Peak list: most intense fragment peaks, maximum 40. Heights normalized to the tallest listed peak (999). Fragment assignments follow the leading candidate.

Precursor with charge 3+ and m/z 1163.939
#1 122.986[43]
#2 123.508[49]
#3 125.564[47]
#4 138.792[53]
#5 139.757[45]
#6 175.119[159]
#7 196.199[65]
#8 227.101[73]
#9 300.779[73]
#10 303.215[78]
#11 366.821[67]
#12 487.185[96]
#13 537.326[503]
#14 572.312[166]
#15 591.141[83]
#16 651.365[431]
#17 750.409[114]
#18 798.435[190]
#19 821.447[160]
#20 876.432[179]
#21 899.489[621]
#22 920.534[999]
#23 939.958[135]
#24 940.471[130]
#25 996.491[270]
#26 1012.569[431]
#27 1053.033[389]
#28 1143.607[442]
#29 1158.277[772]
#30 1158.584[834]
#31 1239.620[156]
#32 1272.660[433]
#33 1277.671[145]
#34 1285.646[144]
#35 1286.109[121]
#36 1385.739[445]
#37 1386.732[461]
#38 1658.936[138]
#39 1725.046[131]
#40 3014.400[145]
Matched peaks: 175.119 (y1) | 303.215 (y2) | 537.326 (y4) | 651.365 (y5) | 798.435 (y6) | 899.489 (y7) | 1012.569 (y8) | 1143.607 (y9) | 572.312 (y9(2+)) | 1272.660 (y10) | 1385.739 (y11) | 1285.646 (y22(2+)) | 821.447 (b8) | 920.534 (b9) | 1277.671 (b12) | 939.958 (b18(2+)) | 996.491 (b19(2+)) | 1053.033 (b20(2+)) | 1239.620 (b23(2+)) | 1158.277 (precursor-NH3(3+)) | 227.101 (internal-PE) | 487.185 (internal-PEME) | 1386.732 (y11 isotope)
Suggested sequence: GPRPVQSVVPEMEESGAQLLLEMLTFNPHKR 0.99
Calculated mass: 3488.7908 Da; Taxon: Homo sapiens; Order not shown by the fragments: G1-V8, P10-M12, E13-Q18, P28-H29

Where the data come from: organism=Homo sapiens. enzyme=trypsin. For these spectra the fragmentation method was HCD.